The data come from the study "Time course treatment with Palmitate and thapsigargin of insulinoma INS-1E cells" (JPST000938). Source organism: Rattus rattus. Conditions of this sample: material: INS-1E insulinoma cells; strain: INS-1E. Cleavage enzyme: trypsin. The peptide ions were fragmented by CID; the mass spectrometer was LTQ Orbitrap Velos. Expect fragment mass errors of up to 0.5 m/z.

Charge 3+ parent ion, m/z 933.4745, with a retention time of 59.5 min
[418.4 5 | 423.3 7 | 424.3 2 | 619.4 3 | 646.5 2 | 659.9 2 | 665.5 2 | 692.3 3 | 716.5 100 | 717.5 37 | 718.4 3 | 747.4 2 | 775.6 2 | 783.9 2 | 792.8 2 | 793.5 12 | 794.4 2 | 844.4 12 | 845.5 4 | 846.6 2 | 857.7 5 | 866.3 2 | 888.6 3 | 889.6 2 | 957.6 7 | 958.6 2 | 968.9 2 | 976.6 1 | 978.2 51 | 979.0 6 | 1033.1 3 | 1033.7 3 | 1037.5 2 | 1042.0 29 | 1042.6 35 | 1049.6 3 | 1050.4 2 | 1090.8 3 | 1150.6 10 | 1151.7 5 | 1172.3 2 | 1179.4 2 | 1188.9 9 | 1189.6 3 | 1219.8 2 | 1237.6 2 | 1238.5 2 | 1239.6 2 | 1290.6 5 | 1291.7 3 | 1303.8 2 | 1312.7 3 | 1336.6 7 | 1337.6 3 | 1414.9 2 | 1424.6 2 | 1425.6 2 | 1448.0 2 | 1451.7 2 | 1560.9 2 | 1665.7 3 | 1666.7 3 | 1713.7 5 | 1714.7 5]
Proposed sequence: (itraq8)-LSC(cam)QPM(ox)LSVDDFQLQPPVTFR [99%]
Mods: an iTRAQ 8-plex tag on the N-terminus, carbamidomethylation on C3 and oxidation on M6
Molecular formula: C117[13C]7H196N31[15N]O37S2
Calculated monoisotopic mass: 2797.4086 Da
Precursor error: -2.5 ppm
Explained intensity: 71%
Bond coverage: 13 of 20
Measured neutral mass: 2797.402 Da
Order not fixed by the main ion series: S2-Q4, P5-M6, S8-V9, F12-Q13, P17-V18, T19-F20
Peak labels: 423.3 (y3) | 619.4 (y5) | 716.5 (y6) | 844.4 (y7) | 957.6 (y8) | 418.4 (b1) | 793.5 (b4) | 1037.5 (b6) | 1150.6 (b7) | 1336.6 (b9) | 1451.7 (b10) | 783.9 (b11++) | 978.2 (b14++) | 1042.0 (b15++) | 1188.9 (b18++) | 1312.7 (b20++) | 1033.1 (b15-H2O++) | 1303.8 (b20-H2O++) | 424.3 (y3 13C) | 717.5 (y6 13C) | 794.4 (b4 13C) | 845.5 (y7 13C) | 958.6 (y8 13C) | 1151.7 (b7 13C) | 1337.6 (b9 13C)